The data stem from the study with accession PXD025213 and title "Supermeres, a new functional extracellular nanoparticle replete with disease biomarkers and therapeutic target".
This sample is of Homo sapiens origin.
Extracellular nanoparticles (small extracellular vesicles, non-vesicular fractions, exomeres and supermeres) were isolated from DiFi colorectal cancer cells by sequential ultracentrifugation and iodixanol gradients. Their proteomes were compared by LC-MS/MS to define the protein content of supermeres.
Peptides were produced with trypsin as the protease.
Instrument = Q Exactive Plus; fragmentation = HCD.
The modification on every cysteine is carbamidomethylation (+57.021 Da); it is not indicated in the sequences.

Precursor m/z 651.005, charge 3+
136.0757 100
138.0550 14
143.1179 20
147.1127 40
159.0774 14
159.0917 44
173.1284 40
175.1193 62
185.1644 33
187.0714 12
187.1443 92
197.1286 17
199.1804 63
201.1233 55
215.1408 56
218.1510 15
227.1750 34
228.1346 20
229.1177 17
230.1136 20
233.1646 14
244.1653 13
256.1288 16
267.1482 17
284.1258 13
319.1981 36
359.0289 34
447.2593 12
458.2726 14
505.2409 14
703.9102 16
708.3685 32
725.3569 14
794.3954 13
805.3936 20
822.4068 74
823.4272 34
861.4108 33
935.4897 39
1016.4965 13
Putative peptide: FFM[Oxidation]SLLNFLNNFQTAK
Estimated confidence: 90%
Mods: oxidation on M3; Formula: C92H135N21O24S; Matched intensity: 28%; Bond coverage: 7 of 15; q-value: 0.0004; From protein: Intermembrane lipid transfer protein VPS13C (VPS13C, Q709C8); Position in protein: 1711-1726; Precursor neutral mass: 1949.993 Da; Order taken from the database: F1-F8, N11-F12
Fragment matches:
147.1127 → y1
218.1510 → y2
319.1981 → y3
447.2593 → y4
708.3685 → y6
822.4068 → y7
935.4897 → y8
1016.4965 → b8
201.1233 → y2-NH3
805.3936 → y7-NH3
267.1482 → a2